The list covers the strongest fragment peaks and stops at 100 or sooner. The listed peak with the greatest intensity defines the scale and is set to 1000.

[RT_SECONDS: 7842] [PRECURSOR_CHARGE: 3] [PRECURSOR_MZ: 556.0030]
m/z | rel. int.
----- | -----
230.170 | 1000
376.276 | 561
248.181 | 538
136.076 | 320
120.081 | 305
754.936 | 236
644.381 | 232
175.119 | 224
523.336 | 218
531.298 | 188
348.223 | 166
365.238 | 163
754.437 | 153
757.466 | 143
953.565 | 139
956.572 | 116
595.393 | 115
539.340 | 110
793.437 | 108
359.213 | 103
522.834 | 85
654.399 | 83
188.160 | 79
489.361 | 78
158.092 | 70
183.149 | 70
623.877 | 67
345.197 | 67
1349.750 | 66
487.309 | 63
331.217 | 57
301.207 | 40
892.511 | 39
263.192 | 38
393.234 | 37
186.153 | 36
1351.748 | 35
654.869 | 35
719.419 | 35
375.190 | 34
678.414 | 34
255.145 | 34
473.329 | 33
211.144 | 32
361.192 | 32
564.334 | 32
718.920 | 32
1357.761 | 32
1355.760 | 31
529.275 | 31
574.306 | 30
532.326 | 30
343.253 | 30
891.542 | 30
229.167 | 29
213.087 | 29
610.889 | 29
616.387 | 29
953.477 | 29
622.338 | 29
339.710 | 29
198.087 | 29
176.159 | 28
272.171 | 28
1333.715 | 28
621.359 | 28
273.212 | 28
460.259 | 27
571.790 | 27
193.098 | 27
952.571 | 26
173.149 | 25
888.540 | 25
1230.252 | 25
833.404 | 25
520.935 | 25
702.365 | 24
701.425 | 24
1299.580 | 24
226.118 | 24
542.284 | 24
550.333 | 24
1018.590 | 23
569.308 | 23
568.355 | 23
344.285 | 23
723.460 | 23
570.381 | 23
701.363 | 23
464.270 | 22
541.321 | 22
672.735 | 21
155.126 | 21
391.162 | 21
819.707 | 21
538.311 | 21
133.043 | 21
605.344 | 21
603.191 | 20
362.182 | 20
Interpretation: [TMT6plex]-ETALLVDRYK[TMT6plex] (0.99)
Theoretical neutral mass: 1664.9867 Da; Protein match: Cleavage stimulation factor subunit 3 (CSTF3, Q12996); Position in protein: 520-529; Taxon: Homo sapiens; Measured neutral mass: 1664.987 Da
Assignments: 136.076 imm Y, 230.170 cleaved tag, 331.217 a1, 339.710 y3-NH3^2, 348.223 y3^2, 359.213 b1, 376.276 y1, 460.259 b2, 531.298 b3, 539.340 y2, 564.334 b8^2, 568.355 y7^2, 616.387 a4, 644.381 b4, 654.399 y9^2, 678.414 y3-NH3, 757.466 b5, 793.437 y4-NH3, 892.511 y5-NH3

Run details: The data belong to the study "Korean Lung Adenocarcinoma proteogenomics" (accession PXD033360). The sample derives from Homo sapiens. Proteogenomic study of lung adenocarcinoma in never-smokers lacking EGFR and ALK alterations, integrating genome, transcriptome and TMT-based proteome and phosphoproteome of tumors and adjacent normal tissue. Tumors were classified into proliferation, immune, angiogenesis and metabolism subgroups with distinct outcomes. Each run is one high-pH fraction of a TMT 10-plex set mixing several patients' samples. Conditions of this sample: material: lung tissue; clinical group: never-smoker lung adenocarcinoma without EGFR or ALK alteration; extract: tryptic peptides, high-pH reversed-phase fraction, global proteome; fraction: 22. Digestion protease: trypsin. Peptides were fragmented with HCD and the spectra were recorded on Q Exactive.